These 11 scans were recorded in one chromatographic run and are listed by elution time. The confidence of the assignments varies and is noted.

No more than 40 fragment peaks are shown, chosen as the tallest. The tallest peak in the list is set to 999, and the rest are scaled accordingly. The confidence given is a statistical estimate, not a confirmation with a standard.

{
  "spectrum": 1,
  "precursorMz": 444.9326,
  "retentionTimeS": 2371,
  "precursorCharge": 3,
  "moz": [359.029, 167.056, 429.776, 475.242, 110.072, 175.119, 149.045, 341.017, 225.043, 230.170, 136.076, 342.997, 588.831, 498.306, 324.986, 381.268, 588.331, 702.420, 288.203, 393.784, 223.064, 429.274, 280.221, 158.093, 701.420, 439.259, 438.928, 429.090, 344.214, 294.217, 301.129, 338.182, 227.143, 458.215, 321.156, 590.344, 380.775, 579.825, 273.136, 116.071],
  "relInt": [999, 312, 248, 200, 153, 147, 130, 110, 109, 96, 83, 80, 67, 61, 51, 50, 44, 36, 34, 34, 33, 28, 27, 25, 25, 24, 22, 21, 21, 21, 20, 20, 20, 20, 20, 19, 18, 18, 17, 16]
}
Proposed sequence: [TMT6plex]-K[TMT6plex]VGN[Deamidated]HYR
Est. probability: 95%
Peak annotations:
- 175.119: y1
- 338.182: y2
- 475.242: y3
- 294.217: b1^2
- 429.776: b4^2
- 498.306: b5^2
- 158.093: y1-NH3
- 321.156: y2-NH3
- 458.215: y3-NH3
- 438.928: p-H2O^3
- 439.259: p-NH3^3
- 110.072: H immonium
- 136.076: Y immonium
- 230.170: intact tag

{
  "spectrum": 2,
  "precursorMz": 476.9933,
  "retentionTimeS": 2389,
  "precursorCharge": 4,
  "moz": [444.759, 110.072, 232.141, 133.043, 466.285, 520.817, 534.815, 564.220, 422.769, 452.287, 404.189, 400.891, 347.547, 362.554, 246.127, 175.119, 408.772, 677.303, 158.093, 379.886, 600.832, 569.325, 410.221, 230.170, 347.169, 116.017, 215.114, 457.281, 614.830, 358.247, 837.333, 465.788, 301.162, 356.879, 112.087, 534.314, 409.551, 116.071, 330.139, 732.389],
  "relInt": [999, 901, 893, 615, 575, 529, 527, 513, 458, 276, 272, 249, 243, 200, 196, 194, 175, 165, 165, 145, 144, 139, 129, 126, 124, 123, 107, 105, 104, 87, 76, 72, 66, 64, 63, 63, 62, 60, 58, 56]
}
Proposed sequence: [TMT6plex]-K[TMT6plex]QESHC[Carbamidomethyl]IC[Carbamidomethyl]GN[Deamidated]GR
Est. probability: 99%
Peak annotations:
- 175.119: y1
- 232.141: y2
- 347.169: y3
- 404.189: y4
- 564.220: y5
- 677.303: y6
- 837.333: y7
- 358.247: b2^2
- 422.769: b3^2
- 466.285: b4^2
- 534.815: b5^2
- 356.879: b5^3
- 614.830: b6^2
- 410.221: b6^3
- 158.093: y1-NH3
- 215.114: y2-NH3
- 330.139: y3-NH3
- 457.281: b4-H2O^2
- 110.072: H immonium
- 112.087: R-NH3 immonium
- 133.043: C(cam) immonium
- 230.170: intact tag

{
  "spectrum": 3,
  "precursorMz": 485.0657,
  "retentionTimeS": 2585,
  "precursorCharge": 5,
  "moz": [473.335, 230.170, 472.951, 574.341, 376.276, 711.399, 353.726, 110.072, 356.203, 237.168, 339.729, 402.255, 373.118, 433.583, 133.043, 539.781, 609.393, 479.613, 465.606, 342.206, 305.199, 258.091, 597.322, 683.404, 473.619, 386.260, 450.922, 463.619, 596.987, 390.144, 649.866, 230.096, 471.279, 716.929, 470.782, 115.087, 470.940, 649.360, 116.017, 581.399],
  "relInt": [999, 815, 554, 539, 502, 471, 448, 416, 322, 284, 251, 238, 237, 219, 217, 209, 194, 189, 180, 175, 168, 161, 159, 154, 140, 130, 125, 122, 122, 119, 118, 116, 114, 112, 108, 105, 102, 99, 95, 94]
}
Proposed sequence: K[TMT6plex]TDHPPGPK[TMT6plex]PC[Carbamidomethyl]DC[Carbamidomethyl]PK[TMT6plex]
Est. probability: 55%
Alternative assignments: [TMT6plex]-KTDHPPGPK[TMT6plex]PC[Carbamidomethyl]DC[Carbamidomethyl]PK[TMT6plex] (prob. 20%); other (prob. 25%)
Too few site-determining ions to place the modification firmly.
Peak annotations, assuming the first:
- 376.276: y1
- 237.168: y2^2
- 574.341: b3
- 711.399: b4
- 356.203: b4^2
- 472.951: b9^3
- 596.987: b12^3
- 683.404: a4
- 230.096: internal-PC[Carbamidomethyl]-CO
- 258.091: internal-PC[Carbamidomethyl]
- 373.118: internal-PC[Carbamidomethyl]D
- 609.393: internal-PGPK[TMT6plex]
- 110.072: H immonium
- 133.043: C(cam) immonium
- 230.170: intact tag
- 597.322: b12^3 iso1

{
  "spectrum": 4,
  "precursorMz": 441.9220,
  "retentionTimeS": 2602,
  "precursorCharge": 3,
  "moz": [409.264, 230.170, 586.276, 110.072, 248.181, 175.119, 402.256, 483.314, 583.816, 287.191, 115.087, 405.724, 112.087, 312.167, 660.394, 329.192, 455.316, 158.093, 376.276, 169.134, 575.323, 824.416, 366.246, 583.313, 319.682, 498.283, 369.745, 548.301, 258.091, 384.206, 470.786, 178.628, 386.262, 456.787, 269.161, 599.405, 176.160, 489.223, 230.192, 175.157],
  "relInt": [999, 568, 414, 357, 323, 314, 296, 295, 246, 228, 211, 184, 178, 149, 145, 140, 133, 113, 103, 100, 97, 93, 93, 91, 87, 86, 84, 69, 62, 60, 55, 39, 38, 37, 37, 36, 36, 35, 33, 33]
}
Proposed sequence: [TMT6plex]-GPVVRPC[Carbamidomethyl]PGR
Est. probability: 99%
Peak annotations:
- 175.119: y1
- 329.192: y3
- 489.223: y4
- 586.276: y5
- 287.191: b1
- 483.314: b3
- 369.745: b5^2
- 498.283: b7^2
- 575.323: b9^2
- 158.093: y1-NH3
- 312.167: y3-NH3
- 824.416: y7-NH3
- 409.264: b6-H2O^2
- 455.316: a3
- 258.091: internal-PC[Carbamidomethyl]
- 112.087: R-NH3 immonium
- 230.170: intact tag

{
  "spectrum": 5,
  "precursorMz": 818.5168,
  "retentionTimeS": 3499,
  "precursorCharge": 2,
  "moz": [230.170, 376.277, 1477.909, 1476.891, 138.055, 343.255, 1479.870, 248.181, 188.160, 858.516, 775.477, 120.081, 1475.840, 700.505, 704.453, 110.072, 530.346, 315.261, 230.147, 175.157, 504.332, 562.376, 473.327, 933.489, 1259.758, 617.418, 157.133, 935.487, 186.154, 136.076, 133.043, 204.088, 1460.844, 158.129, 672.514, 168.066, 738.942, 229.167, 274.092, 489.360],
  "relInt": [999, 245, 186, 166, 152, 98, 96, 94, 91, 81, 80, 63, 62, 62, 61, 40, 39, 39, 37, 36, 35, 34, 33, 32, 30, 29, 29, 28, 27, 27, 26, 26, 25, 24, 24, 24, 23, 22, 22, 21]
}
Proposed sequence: [TMT6plex]-LK[TMT6plex]C[Carbamidomethyl]ASLQK[TMT6plex] picked at isotope +1
Est. probability: 99%
Peak annotations:
- 376.277: y1
- 504.332: y2
- 617.418: y3
- 704.453: y4
- 775.477: y5
- 343.255: b1
- 700.505: b2
- 1259.758: b7
- 315.261: a1
- 672.514: a2
- 133.043: C(cam) immonium
- 230.170: intact tag

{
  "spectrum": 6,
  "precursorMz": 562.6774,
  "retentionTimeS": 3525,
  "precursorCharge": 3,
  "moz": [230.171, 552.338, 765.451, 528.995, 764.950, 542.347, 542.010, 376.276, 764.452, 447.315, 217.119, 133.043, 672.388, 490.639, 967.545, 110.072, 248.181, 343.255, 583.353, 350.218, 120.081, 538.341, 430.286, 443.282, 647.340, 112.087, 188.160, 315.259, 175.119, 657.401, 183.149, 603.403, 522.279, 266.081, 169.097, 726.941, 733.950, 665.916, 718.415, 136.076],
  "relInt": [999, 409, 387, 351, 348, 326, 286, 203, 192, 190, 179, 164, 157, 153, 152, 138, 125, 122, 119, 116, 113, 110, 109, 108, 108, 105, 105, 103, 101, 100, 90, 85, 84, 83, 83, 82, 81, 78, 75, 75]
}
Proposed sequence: [TMT6plex]-LSC[Carbamidomethyl]GVK[TMT6plex]PIRPT
Est. probability: 99%
Peak annotations:
- 217.119: y2
- 583.353: y5
- 672.388: y10^2
- 343.255: b1
- 430.286: b2
- 647.340: b4
- 552.338: b6^2
- 657.401: b8^2
- 726.941: b9-NH3^2
- 315.259: a1
- 112.087: R-NH3 immonium
- 133.043: C(cam) immonium
- 230.171: intact tag

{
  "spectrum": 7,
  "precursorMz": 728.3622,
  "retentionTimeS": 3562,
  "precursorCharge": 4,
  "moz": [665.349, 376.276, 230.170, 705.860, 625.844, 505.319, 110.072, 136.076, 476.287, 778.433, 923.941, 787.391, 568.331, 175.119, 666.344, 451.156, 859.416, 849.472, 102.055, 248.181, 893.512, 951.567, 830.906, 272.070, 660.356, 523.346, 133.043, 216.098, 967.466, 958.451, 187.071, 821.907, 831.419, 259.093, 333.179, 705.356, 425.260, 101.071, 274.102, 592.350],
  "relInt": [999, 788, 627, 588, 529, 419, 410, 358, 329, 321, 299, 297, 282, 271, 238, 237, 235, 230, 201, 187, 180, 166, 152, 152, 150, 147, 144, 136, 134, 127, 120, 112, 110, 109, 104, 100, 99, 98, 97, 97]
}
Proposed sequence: [TMT6plex]-K[TMT6plex]YSNPSN[Deamidated]C[Carbamidomethyl]YSGESQAIC[Carbamidomethyl]EK[TMT6plex]
Est. probability: 98%
Peak annotations:
- 376.276: y1
- 505.319: y2
- 665.349: y3
- 333.179: y3^2
- 778.433: y4
- 849.472: y5
- 951.567: b4
- 476.287: b4^2
- 568.331: b6^2
- 625.844: b7^2
- 705.860: b8^2
- 787.391: b9^2
- 830.906: b10^2
- 859.416: b11^2
- 923.941: b12^2
- 821.907: b10-H2O^2
- 958.451: b13-H2O^2
- 187.071: internal-GE
- 216.098: internal-SQ
- 274.102: internal-SGE
- 101.071: Q immonium
- 102.055: E immonium
- 133.043: C(cam) immonium
- 136.076: Y immonium
- 230.170: intact tag

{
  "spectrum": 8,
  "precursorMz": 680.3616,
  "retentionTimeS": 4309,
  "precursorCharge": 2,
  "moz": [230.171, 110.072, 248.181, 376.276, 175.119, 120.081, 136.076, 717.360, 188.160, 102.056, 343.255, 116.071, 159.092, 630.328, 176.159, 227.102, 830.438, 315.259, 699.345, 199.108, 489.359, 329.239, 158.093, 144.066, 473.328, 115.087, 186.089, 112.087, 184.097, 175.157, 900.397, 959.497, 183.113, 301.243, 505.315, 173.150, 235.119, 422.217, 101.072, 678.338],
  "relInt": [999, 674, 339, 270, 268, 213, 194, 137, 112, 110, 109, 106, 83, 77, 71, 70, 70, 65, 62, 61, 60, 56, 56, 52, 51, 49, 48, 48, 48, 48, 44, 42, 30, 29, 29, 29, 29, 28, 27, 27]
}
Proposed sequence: [TMT6plex]-AEEASLEGQVP picked at isotope +1
Est. probability: 70%
Alternative assignments: other (prob. 30%)
Peak annotations:
- 116.071: y1
- 630.328: b4
- 717.360: b5
- 830.438: b6
- 959.497: b7
- 699.345: b5-H2O
- 101.072: Q immonium
- 102.056: E immonium
- 230.171: intact tag

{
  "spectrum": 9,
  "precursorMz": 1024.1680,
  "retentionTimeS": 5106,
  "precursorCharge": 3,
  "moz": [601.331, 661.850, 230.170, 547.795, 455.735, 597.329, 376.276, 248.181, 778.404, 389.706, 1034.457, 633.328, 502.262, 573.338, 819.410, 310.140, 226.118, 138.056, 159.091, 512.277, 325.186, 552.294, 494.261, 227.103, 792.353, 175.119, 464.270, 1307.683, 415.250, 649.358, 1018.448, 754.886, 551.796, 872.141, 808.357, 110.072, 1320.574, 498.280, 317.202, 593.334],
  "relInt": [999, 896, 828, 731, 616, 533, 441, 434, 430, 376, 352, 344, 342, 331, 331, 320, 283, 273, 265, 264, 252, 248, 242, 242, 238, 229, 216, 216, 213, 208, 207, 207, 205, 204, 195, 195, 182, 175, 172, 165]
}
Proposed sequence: [TMT6plex]-SFHPPDIAVEWEITGQPEP[Oxidation]ENNYR
Est. probability: 55%
Alternative assignments: [TMT6plex]-SFHPPDIAVEWEITGQP[Oxidation]EPENNYR (prob. 15%); other (prob. 30%)
Too few site-determining ions to place the modification firmly.
Peak annotations, assuming the first:
- 175.119: y1
- 808.357: y6
- 1034.457: y8
- 1320.574: y11
- 317.202: b1
- 464.270: b2
- 601.331: b3
- 455.735: b6^2
- 512.277: b7^2
- 547.795: b8^2
- 597.329: b9^2
- 661.850: b10^2
- 754.886: b11^2
- 819.410: b12^2
- 573.338: a3
- 226.118: internal-QP
- 227.103: internal-PE
- 310.140: internal-PPD
- 494.261: internal-PPDIA
- 110.072: H immonium
- 159.091: W immonium
- 230.170: intact tag

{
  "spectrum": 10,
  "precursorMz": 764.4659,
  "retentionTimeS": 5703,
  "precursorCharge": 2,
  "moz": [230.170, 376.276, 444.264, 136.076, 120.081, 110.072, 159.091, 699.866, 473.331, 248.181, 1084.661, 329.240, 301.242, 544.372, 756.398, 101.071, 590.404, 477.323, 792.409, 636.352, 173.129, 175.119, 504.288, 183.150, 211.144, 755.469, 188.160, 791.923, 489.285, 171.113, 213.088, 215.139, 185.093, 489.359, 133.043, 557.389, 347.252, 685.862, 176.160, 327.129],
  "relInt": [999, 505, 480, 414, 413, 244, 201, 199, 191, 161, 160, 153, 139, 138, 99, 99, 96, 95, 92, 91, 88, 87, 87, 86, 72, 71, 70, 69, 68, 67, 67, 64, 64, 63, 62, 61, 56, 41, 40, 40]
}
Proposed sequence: [TMT6plex]-VN[Deamidated]SFFITLK[TMT6plex]
Est. probability: 99%
Peak annotations:
- 376.276: y1
- 489.359: y2
- 590.404: y3
- 1084.661: y7
- 329.240: b1
- 444.264: b2
- 301.242: a1
- 755.469: p-H2O^2
- 120.081: F immonium
- 230.170: intact tag

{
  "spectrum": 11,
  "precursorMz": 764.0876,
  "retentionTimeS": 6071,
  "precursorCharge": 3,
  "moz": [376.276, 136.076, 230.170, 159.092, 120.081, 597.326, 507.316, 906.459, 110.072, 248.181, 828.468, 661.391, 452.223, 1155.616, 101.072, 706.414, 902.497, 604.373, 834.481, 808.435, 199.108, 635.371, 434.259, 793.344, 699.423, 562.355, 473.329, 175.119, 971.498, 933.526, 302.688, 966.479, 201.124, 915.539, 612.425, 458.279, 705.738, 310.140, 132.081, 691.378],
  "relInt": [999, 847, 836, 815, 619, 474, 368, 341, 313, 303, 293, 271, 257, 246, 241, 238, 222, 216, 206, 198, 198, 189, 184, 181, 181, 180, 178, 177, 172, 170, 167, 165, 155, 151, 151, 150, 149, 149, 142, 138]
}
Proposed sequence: none found

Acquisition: Species: Felis catus. Sample conditions: material: serum. The proteins were cleaved with trypsin. Spectra were acquired on Q Exactive.